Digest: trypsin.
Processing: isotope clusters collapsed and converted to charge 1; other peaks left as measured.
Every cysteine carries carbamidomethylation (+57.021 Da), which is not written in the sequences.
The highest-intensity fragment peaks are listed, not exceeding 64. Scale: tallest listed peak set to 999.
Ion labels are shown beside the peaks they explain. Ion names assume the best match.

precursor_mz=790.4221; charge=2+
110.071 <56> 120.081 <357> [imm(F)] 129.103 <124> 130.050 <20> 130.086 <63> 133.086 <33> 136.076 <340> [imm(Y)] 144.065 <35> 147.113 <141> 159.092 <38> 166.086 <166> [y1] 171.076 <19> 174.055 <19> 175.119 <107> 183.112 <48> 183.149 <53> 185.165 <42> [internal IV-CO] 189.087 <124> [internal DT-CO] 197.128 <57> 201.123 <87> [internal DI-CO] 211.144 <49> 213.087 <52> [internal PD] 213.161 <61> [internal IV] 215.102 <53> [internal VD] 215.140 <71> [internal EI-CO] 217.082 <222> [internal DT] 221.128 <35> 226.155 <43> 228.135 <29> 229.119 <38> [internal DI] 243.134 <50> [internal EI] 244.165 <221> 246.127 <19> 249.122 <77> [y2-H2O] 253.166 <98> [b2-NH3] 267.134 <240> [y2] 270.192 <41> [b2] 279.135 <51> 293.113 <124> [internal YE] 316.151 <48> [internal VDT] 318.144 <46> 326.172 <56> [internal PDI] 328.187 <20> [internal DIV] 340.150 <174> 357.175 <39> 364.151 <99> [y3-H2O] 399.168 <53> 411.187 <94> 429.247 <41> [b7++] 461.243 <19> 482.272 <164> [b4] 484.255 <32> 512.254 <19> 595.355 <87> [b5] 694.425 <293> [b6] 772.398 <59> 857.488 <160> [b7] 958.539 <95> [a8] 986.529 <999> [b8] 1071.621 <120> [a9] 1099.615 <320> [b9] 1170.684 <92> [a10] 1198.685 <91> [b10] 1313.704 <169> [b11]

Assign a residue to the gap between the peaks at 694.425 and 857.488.
The peaks are 163.063 apart, matching tyrosine (Y) with residue mass 163.063.

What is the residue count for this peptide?
Residue count: 13.

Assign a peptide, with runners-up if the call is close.
IRPDIVYEIVDTF
Match confidence: 99%

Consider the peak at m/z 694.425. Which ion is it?
m/z 694.425 is due to b6, that is, the first 6 residues (IRPDIV), charge 1+.

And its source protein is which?
SFRICE_021592 (SFRICE_021592, A0A2H1VEV3, Spodoptera frugiperda), residues 991 to 1003; number of other genes with the same peptide: 1.

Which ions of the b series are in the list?
b2, b4, b5, b6, b7, b8, b9, b10 and b11.